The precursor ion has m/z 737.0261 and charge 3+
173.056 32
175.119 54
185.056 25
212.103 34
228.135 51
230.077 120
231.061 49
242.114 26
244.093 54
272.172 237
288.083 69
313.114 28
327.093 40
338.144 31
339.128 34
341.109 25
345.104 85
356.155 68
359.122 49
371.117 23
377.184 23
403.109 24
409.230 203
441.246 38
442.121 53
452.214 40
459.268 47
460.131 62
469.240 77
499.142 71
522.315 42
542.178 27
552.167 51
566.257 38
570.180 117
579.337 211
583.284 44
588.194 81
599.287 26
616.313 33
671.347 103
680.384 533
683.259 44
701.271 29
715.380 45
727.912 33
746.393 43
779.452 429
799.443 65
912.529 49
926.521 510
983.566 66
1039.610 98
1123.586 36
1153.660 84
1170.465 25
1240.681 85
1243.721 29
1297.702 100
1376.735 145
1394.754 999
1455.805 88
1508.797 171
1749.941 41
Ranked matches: {"GGDDDGAINPGSNLFVTGIHPR": "99%"}
Molecular formula: C94H145N29O33
Explained intensity: 83%
Bond coverage: 17 of 21
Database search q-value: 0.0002
Source protein: RRM domain-containing protein (BJF96_g9588, A0A2J8E242)
Position in protein: 66-87
Protein's organism: Verticillium dahliae
Stretches of unproven order: G1-D3, G6-A7, S12-N13
Fragment matches: y1 (175.119), y2 (272.172), y3 (409.230), y4 (522.315), y5 (579.337), y6 (680.384), y7 (779.452), y8 (926.521), y9 (1039.610), y11 (1240.681), y12 (1297.702), y13 (1394.754), y14 (1508.797), y17 (1749.941), b3 (230.077), b4 (345.104), b5 (460.131), b7 (588.194), b8 (701.271), b13 (1170.465), y13-H2O (1376.735), y14-NH3²⁺ (746.393), b4-H2O (327.093), b5-H2O (442.121), b6-H2O (499.142), b7-H2O (570.180), b8-H2O (683.259), internal-GD (173.056), internal-NP (212.103), internal-IN (228.135), internal-DD (231.061), internal-PGS (242.114), internal-DGA (244.093), internal-GDD (288.083), internal-NPGS (356.155), internal-DDGA (359.122), internal-GDDD (403.109), internal-PGSNL (469.240), internal-PGSNLF (616.313)

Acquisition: This one is from Verticillium dahliae JR2. The proteins were cleaved with trypsin. Acquisition was done on Q Exactive HF. The peak lists were processed by MaxQuant, which moves fragments of known charge to their 1+ m/z.